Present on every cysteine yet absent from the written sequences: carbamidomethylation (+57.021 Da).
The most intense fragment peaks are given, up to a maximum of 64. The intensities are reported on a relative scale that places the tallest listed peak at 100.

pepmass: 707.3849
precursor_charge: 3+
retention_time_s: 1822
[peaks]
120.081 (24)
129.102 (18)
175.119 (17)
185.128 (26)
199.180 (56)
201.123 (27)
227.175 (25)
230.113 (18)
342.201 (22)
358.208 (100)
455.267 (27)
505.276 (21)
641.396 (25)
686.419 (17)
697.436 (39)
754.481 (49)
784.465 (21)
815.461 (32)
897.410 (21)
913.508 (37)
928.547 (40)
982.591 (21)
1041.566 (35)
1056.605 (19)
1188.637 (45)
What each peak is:
358.21  y4
754.48  b7
641.40  b6
120.08  immonium F
342.20  internal IID
505.28  y5
982.59  b9
897.41  y8
129.10  y1-H2O
Shortlist:
1. SKQALIIIDIQNDYFPGGK	0.80
2. SKQALILIDIQNDYFPGGK	0.10
These differ only by I and L, which have the same mass.
Measured neutral mass: 2119.133 Da
Probable second peptide in the scan: LIFGAESPLLAAGR [z=2] - y1 175.12, b2 227.18, y7 697.44, y8 784.47, y9 913.51, y11 1041.57, y12 1188.64

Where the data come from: The sample: material: biological traces on historical clothing; extract: SDS-PAGE single band, trypsin digest. The proteins were cleaved with trypsin. The spectra were recorded on Orbitrap Astral.